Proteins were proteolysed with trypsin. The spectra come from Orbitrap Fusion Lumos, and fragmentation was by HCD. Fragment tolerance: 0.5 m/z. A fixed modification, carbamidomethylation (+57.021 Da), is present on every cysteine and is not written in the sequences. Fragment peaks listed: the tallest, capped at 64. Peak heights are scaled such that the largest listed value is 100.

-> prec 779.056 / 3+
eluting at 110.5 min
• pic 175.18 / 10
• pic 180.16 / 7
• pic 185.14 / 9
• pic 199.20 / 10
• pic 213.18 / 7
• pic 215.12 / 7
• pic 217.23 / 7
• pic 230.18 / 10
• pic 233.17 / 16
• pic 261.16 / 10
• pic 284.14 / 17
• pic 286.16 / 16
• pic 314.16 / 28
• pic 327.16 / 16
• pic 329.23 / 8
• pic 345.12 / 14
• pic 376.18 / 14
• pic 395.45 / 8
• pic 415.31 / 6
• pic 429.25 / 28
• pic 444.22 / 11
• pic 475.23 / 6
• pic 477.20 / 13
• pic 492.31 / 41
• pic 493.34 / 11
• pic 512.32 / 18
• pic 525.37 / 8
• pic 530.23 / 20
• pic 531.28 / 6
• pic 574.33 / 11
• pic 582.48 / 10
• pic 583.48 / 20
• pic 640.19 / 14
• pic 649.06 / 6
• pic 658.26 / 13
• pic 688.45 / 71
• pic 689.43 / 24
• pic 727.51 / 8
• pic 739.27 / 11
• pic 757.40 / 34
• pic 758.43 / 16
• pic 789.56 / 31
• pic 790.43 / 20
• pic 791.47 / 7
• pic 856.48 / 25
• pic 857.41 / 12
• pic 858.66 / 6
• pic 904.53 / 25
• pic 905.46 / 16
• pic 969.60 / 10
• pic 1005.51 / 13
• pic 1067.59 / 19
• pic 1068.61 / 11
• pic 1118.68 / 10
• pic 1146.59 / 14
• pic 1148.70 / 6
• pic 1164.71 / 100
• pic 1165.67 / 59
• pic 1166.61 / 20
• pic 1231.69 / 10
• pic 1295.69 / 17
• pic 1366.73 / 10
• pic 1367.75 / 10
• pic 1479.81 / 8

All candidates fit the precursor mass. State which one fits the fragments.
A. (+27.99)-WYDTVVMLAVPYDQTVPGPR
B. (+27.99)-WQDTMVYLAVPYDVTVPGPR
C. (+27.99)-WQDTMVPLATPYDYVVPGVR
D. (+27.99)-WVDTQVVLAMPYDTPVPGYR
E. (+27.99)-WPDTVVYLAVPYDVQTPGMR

D: (+27.99)-WVDTQVVLAMPYDTPVPGYR. b and y ions with a match: 7 for A, 7 for B, 9 for C, 21 for D and 7 for E.

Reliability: 0.90
Peak identities: {"175.18": "y1", "215.12": "b1", "286.16": "a2", "314.16": "b2", "395.45": "y7++ or y3", "429.25": "b3", "475.23": "y4-NH3", "492.31": "y4", "493.34": "y4 M+1", "512.32": "b4-H2O", "530.23": "b4", "531.28": "b4 M+1", "658.26": "b5", "688.45": "y6", "689.43": "y6 M+1", "757.40": "b6", "758.43": "b6 M+1", "789.56": "y7", "790.43": "y7 M+1", "856.48": "b7", "857.41": "b7 M+1", "904.53": "y8", "905.46": "y8 M+1", "969.60": "b8", "1067.59": "y9", "1068.61": "y9 M+1", "1146.59": "y10-H2O", "1164.71": "y10", "1165.67": "y10 M+1", "1295.69": "y11", "1366.73": "y12", "1367.75": "y12 M+1", "1479.81": "y13"}